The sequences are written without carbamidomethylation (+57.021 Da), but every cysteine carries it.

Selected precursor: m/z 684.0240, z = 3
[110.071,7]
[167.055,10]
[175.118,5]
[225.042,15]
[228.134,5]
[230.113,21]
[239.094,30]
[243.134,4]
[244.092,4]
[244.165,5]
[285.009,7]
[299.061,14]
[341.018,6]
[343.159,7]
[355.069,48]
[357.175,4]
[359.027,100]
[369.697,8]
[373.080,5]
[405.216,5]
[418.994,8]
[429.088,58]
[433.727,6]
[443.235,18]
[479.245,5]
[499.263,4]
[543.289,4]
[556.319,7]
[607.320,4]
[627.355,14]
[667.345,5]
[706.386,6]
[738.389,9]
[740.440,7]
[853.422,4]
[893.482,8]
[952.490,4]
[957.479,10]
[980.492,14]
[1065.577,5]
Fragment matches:
- y(2) +PK, 244.165
- y(4) +PW[+15.9949], 543.289
- y(8), 957.479
- y(8)²⁺, 479.245
- b(5), 499.263
- b(7) +PA, 667.345
- b(8) +A, 738.389
- b(8)²⁺, 369.697
- b(9)²⁺ +A, 405.216
- b(10)²⁺ +G, 433.727
- b(12) +GG, 980.492
- b(20)²⁺, 952.490
- y(8)-CH4SO, 893.482
What it could be:
1. RAEAAPAAAGGGLPGM[+15.9949]LPW[+15.9949]PK [uncertain, 50%]
2. RAEAAPAAAGGGLP[+15.9949]GMLPW[+15.9949]PK [outside chance, 15%]
3. something unlisted [outside chance, 35%]
Measured neutral mass: 2049.050 Da

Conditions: The proteins had been digested by trypsin. MS/MS on Q Exactive, fragmentation by HCD.